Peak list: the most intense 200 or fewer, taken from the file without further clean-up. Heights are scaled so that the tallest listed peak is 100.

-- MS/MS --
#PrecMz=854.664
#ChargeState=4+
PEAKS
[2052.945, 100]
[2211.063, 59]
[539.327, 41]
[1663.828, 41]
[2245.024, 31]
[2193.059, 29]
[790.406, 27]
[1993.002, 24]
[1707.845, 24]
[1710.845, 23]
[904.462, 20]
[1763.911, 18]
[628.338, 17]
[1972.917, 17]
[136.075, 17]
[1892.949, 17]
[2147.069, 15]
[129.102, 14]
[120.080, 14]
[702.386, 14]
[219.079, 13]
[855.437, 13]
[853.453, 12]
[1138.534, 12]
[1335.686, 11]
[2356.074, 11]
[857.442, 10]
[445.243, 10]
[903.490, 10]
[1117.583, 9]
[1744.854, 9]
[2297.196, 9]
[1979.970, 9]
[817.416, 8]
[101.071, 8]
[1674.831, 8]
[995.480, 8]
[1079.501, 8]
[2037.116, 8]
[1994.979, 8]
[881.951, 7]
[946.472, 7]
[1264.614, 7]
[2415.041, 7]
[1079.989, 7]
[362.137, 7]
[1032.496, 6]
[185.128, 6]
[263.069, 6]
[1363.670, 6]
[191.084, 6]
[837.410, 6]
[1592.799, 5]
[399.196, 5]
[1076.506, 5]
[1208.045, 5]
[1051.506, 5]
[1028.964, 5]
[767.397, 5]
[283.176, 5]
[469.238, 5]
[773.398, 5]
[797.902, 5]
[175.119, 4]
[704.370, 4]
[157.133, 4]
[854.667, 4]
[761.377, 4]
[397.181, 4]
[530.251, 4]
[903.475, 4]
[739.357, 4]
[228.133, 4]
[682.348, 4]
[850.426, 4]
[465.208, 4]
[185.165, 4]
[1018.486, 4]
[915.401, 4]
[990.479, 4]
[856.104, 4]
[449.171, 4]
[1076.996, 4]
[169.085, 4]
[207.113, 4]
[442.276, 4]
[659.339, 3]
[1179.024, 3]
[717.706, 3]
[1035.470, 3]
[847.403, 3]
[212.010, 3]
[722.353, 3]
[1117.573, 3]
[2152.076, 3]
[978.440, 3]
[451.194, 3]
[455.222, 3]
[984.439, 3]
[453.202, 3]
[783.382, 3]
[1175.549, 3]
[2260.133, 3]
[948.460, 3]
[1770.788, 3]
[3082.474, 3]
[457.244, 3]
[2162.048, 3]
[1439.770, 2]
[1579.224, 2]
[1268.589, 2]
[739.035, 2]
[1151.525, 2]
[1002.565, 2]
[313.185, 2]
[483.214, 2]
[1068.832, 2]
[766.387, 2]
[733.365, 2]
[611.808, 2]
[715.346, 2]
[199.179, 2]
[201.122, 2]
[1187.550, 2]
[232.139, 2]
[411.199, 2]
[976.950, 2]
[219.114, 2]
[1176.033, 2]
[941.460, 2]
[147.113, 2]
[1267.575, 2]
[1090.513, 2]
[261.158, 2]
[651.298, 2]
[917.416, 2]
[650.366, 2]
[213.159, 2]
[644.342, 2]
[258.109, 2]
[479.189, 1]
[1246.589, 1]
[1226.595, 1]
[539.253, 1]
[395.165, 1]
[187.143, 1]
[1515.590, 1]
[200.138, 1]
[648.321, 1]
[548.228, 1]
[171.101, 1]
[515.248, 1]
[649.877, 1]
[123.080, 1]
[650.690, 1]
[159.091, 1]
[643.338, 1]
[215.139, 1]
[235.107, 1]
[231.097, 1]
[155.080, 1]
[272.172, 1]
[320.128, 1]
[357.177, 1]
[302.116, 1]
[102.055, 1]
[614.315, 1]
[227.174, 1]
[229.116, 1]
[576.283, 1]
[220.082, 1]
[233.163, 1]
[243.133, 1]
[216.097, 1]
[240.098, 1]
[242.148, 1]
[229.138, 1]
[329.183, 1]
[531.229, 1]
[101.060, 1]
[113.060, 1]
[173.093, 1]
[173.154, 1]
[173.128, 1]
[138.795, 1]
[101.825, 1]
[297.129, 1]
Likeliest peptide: FLKSGDAAIVDM[Oxidation]VPGKPM[Oxidation]C[Carbamidomethyl]VESFSDYPPLGR, confident
PTMs: oxidation on M12, oxidation on M18 and carbamidomethylation on C19
Formula: C151H235N37O47S3
Calculated mass: 3414.6298 Da
Bond coverage: 20 of 30
Residues the ladder does not order: F1-L2, K3-D6, G15-K16, P17-V20, P28-L29
Matched peaks: 2052.945 = y18 | 539.327 = y5 | 790.406 = b8 | 904.462 = y8 | 136.075 = imm. Y | 120.080 = imm. F | 702.386 = y6 | 1138.534 = y10 | 1335.686 = a13 | 903.490 = b9 | 1117.583 = b11 | 817.416 = y7 | 1264.614 = b12 | 362.137 = int VDM[Oxidation] | 1363.670 = b13 | 1076.506 = y19(2+) | 1051.506 = y9 | 283.176 = int PGK | 175.119 = y1 | 682.348 = b13(2+) | 442.276 = y4 | 722.353 = b14-NH3(2+) | 978.440 = y17(2+) | 1770.788 = y15 | 1002.565 = b10 | 232.139 = y2 | 1267.575 = y11 | 261.158 = b2 | 258.109 = int DAA | 1246.589 = b12-H2O | 648.321 = b6 | 102.055 = imm. E | 233.163 = a2

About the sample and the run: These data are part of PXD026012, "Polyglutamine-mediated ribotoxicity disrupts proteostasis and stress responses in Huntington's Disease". The study's record names Homo sapiens and Mus musculus. Sample details: method: HCD, Orbitrap MS/MS peak list (MaxQuant). Peptides were produced with trypsin as the protease. Fragment peaks have been charge-reduced to 1+ wherever their charge could be determined.